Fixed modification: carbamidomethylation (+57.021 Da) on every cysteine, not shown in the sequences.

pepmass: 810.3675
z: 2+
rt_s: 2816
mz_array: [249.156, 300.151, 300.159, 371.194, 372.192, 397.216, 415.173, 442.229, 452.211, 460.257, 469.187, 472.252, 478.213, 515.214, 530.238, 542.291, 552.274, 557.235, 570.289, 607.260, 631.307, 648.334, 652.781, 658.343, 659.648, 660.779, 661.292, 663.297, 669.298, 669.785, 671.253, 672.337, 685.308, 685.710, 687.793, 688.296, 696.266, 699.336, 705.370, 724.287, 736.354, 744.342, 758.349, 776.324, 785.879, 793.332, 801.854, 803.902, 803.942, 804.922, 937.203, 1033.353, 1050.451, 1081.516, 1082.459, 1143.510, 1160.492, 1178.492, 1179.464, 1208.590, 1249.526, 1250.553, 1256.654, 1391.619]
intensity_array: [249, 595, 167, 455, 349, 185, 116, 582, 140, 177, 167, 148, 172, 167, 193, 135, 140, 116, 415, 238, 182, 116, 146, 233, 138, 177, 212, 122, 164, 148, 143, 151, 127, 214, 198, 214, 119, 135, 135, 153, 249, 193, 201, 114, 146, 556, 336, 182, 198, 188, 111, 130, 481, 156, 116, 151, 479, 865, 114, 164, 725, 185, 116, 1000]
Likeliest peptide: DLAAAQEQWEEDSK (0.99)
Mods: none; Calculated mass: 1618.7111 Da; Precursor error: +5.8 ppm; Intensity explained: 51%; Bonds covered: 9 of 13; Protein match: ATP-dependent Clp protease ATP-binding subunit ClpC (SAMN05444388_105331, A0A1M5PDC3); Position in protein: 482-495; Organism: Flavobacterium johnsoniae; Measured neutral mass: 1618.720 Da
Identified fragments: {"1391.62": "y12+", "1178.49": "y9+", "1249.53": "y10+", "442.23": "b5+", "793.33": "y6+", "1050.45": "y8+", "1160.49": "y9-H2O+", "371.19": "b4+", "570.29": "b6+", "801.85": "p-NH3++", "607.26": "y5+", "688.30": "y12-NH3++ iso1", "687.79": "y12-NH3++", "744.34": "y13-NH3++", "660.78": "y11++", "478.21": "y4+", "300.16": "b3+", "552.27": "b6-H2O+", "542.29": "a6+", "699.34": "b7+", "776.32": "y6-NH3+"}

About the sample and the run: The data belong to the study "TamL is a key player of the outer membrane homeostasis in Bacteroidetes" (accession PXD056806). The sample is from Flavobacterium johnsoniae. Experimental condition: medium: CYE medium. The digestion used trypsin. Data acquired on timsTOF Pro.